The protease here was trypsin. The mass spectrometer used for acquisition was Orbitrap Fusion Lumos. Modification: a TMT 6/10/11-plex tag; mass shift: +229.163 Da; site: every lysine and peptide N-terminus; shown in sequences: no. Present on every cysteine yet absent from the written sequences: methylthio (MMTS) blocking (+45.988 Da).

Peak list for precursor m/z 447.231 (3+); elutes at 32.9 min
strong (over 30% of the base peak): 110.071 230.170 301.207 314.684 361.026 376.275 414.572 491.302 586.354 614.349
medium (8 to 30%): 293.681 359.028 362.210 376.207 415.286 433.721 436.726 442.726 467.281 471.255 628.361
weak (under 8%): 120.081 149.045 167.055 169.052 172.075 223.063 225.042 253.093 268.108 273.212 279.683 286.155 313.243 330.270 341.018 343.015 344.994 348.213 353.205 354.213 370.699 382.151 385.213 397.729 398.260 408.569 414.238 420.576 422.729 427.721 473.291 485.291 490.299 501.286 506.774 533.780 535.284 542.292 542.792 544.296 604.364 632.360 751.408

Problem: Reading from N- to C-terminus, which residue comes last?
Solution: K, lysine.

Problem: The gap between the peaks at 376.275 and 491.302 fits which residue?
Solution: Observed difference: 115.027. Matching residue: aspartate (D). Residue mass: 115.027.

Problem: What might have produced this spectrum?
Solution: APS(ph)FHDK (prob. 99%)

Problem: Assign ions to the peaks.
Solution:
- H immonium, 110.071
- F immonium, 120.081
- whole tag, 230.170
- internal-HD, 253.093
- a1, 273.212
- b1, 301.207
- y3++, 314.684
- b5-H3PO4++, 376.207
- y1, 376.275
- b2, 398.260
- prec-H3PO4+++, 414.572
- y5-H3PO4++, 422.729
- b6-H3PO4++, 433.721
- b3-H3PO4, 467.281
- y6-H3PO4++, 471.255
- y2-H2O, 473.291
- y2, 491.302
- b4-H3PO4, 614.349
- y3, 628.361
- b5-H3PO4, 751.408

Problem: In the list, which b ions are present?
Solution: b1 and b2.

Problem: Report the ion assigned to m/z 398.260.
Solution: m/z 398.260, ion b2, the first 2 residues (AP), charge 1+.

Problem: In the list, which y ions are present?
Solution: y1, y2 and y3.

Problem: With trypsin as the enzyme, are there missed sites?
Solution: None.